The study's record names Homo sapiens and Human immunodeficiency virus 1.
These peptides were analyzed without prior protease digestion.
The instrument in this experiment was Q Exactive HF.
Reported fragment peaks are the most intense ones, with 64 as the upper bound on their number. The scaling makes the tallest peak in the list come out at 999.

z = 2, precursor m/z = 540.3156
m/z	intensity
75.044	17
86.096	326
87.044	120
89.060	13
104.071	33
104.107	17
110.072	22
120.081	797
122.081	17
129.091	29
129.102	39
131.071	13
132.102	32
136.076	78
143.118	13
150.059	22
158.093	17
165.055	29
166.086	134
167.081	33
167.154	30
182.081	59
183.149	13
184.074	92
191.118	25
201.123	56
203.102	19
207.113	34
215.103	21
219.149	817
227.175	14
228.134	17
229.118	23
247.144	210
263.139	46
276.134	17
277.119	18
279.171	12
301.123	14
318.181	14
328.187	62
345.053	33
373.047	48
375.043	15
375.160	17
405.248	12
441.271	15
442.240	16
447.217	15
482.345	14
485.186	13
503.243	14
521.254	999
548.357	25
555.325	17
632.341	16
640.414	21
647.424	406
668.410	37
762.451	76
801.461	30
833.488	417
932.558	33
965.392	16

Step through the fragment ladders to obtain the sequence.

The precursor ion at m/z 540.3156 carries charge 2+, so its neutral mass is 1078.617 Da.

y ions in order from the C-terminus, measured from water plus a proton (19.018):
y1 166.086: +147.068 = F
y2 279.171: +113.085 = L/I
y4 548.357: +269.186 = a gap, perhaps L/I + R
y5 647.424: +99.067 = V
y6 762.451: +115.027 = D
y7 833.488: +71.037 = A
y8 932.558: +99.070 = V
Step from the final y ion to the whole peptide (MH+): 147.07 = F

Stepping through the b ions from the N-terminus, beginning from a proton (1.007):
b2 247.144: +246.137 = a gap, perhaps F + V
b3 318.181: +71.037 = A
b? 801.461: +483.280 = an open gap
Spacing between the final b ion and MH+ minus water: 260.15 = a gap, perhaps F + L/I

Result: FVADV{269.186}LF, incomplete where a mass is shown. Each L may be isoleucine.

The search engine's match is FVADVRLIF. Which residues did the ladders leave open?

RL weighs 269.185, for the gap of 269.186.
Peptide mass: 1078.618 Da (calculated).

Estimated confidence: very high
Ions assigned:
- y1, 166.086
- y2, 279.171
- y4, 548.357
- y5, 647.424
- y6, 762.451
- y7, 833.488
- y8, 932.558
- b2, 247.144
- b3, 318.181
- b7, 801.461
- a2, 219.149
- internal DV, 215.103
- internal LI, 227.175
- internal ADVR, 442.240
- internal VRLI, 482.345
- imm L/I, 86.096
- imm F, 120.081